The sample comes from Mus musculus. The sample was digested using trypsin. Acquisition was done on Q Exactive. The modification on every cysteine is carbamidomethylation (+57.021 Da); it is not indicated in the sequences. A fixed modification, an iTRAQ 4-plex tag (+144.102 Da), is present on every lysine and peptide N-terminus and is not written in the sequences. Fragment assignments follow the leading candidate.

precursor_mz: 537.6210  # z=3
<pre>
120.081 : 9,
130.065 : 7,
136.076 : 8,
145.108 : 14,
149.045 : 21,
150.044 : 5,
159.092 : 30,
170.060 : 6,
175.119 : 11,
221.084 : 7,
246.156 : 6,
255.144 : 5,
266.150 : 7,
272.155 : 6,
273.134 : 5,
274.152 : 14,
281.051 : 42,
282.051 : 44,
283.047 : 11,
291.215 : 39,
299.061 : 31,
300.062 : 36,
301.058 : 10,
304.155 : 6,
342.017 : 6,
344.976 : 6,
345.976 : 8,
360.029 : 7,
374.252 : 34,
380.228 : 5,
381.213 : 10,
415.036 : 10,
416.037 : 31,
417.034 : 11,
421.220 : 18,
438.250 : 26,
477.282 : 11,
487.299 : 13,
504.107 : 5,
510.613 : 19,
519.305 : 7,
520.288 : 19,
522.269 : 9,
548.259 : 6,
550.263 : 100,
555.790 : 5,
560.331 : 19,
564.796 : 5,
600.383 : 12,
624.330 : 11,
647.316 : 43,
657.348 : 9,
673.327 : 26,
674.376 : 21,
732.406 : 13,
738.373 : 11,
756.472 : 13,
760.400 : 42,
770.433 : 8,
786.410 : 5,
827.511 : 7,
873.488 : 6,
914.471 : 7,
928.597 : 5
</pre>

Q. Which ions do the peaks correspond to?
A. 291.215 (y1 +K); 438.250 (y2 +M(+15.99)); 624.330 (y3 +W); 738.373 (y4 +N); 274.152 (b1 +E); 421.220 (b2 +F); 550.263 (b3 +E); 647.316 (b4 +P); 760.400 (b5 +L); 873.488 (b6 +L); 374.252 (y2-CH4SO); 560.331 (y3-CH4SO); 304.155 (y3-NH3++); 674.376 (y4-CH4SO); 246.156 (a1); 522.269 (a3); 732.406 (a5); 120.081 (F immonium); 159.092 (W immonium); 145.108 (intact tag)

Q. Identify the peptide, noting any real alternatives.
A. EFEPLLNWM(+15.99)K
Conf.: 0.99
Next best: none

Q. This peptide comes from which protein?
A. Endoplasmin (Hsp90b1, P08113), residues 614 to 623.

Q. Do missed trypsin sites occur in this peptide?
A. No site was missed.

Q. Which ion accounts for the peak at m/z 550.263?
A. That peak, m/z 550.263, is b3: the first 3 residues (EFE), charge 1+.

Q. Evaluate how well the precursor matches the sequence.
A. Calculated m/z: 537.6212; error: -0.4 ppm.